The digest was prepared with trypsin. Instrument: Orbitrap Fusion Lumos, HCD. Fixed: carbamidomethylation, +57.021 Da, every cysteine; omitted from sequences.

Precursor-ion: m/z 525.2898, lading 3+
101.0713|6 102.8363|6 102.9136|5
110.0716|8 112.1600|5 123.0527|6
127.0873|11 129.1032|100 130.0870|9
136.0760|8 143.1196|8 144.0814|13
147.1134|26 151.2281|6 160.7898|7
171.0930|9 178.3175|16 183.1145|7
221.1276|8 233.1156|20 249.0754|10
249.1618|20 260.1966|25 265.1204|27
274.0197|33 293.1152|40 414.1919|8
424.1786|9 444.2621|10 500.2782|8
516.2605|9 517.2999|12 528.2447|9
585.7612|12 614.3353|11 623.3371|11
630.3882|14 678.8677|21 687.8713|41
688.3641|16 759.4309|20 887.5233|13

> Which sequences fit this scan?
1) AKEETQKQ(deam)IQELK (99%)

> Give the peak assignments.
147.1134 y1 +K | 260.1966 y2 +L | 517.2999 y4 +QE | 630.3882 y5 +I | 759.4309 y6 +Q(deam) | 887.5233 y7 +K | 444.2621 y7++ | 623.3371 y10++ +ETQ | 687.8713 y11++ +E | 129.1032 y1-H2O | 130.0870 y1-NH3 | 500.2782 y4-NH3 | 614.3353 y10-H2O++ | 183.1145 b2-NH3 | 101.0713 imm Q

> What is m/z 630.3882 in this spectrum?
Peak m/z 630.3882 -> y5: the last 5 residues (IQELK), charge 1+.

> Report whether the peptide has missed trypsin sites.
The chain stayed uncut after K2 and K7, which makes 2.

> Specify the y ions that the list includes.
y1, y2, y4, y5, y6, y7, y10 and y11.